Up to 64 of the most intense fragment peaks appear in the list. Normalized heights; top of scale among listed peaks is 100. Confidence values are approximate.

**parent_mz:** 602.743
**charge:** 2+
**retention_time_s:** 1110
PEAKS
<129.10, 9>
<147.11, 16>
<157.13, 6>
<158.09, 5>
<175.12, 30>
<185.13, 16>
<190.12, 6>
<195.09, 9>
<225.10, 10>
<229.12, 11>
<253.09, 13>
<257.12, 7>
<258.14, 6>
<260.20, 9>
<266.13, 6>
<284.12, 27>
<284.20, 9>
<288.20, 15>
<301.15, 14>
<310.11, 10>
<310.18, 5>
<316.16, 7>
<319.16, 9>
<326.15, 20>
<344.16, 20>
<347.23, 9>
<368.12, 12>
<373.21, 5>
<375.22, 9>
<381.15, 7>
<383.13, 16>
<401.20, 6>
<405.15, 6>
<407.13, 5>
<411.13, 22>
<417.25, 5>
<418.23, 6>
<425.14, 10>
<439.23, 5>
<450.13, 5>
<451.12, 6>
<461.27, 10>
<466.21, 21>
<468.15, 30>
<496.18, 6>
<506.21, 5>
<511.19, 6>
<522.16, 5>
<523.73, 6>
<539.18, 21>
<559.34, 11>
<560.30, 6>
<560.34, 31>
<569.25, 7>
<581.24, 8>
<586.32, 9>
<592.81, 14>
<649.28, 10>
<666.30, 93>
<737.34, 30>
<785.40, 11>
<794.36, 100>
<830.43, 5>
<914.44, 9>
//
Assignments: y_7 at 794.36, y_5 at 666.30, y_1 at 175.12, b_4 at 468.15, y_6 at 737.34, b_3 at 411.13, b_5 at 539.18, y_8++ at 466.21, a_3 at 383.13, int DH at 253.09, y_5-NH3 at 649.28, int DH-CO at 225.10, int DHG at 310.11, int HG at 195.09, int DHGA at 381.15, y_4 at 569.25, y_3-NH3 at 405.15, y_9++ at 523.73, int HGA at 266.13, a_5 at 511.19, b_4-H2O at 450.13, y_1-NH3 at 158.09
Candidates:
1. [Carbamyl]-DDHGAPFSC[Carbamidomethyl]R	99%
Mods: carbamylation on the N-terminus and carbamidomethylation on C9 | Calculated monoisotopic mass: 1203.4727 Da | Matched intensity: 53% | From protein: Intercellular adhesion molecule 3 (ICAM3, P32942) | Location: 182-191 | Protein's organism: Homo sapiens | Neutral mass: 1203.471 Da | Residues the ladder does not order: F7-C9

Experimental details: Sample species: Homo sapiens. Sample details: clinical group: histologically normal; time: adult; material: monocytes; extract: basic reversed-phase peptide fractionation; method: basic reversed-phase fractionation, LTQ Orbitrap Elite; fraction: 13. The protease used was trypsin. Fragmented using HCD.